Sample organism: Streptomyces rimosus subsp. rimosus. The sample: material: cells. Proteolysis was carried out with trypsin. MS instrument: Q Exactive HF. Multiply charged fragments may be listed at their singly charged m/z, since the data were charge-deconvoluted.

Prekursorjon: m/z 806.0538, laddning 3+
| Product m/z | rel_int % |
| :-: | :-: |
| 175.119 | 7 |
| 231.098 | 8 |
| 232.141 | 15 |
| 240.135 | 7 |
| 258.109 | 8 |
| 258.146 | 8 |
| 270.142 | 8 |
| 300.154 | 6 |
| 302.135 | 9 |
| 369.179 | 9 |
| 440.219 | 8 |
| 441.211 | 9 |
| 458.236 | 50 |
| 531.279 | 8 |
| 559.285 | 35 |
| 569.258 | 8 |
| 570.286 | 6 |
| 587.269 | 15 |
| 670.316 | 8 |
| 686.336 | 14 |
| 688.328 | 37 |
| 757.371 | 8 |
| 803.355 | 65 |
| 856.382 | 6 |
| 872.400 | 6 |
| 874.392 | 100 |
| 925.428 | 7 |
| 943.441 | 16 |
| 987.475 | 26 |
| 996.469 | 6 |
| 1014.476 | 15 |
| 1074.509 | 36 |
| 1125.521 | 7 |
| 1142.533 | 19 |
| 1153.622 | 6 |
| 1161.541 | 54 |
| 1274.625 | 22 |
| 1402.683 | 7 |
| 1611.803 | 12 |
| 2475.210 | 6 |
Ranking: {"GVTEAEVADAAQLSSLADETPEGR": "99%"}
Modified residues: none
Theoretical neutral mass: 2415.1401 Da
Mass error: -0.2 ppm
Share of listed intensity explained: 92%
Backbone bonds with an ion: 18 of 23
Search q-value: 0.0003
Source protein: Potassium-transporting ATPase ATP-binding subunit (kdpB1, A0ABY3YXL4)
Taxon: Streptomyces rimosus
Neutral mass: 2415.140 Da
Identified fragments:
  175.119 y1
  231.098 TE internal
  232.141 y2
  240.135 b3-H2O
  258.109 ADA internal
  258.146 b3
  300.154 AEV internal
  302.135 TEA internal
  369.179 b4-H2O
  440.219 b5-H2O
  441.211 y4-NH3
  458.236 y4
  559.285 y5
  569.258 b6-H2O
  587.269 b6
  670.316 y6-H2O
  686.336 b7
  688.328 y6
  757.371 b8
  803.355 y7
  856.382 y8-H2O
  872.400 b9
  874.392 y8
  925.428 b10-H2O
  943.441 b10
  987.475 y9
  996.469 b11-H2O
  1014.476 b11
  1074.509 y10
  1142.533 b12
  1161.541 y11
  1274.625 y12
  1402.683 y13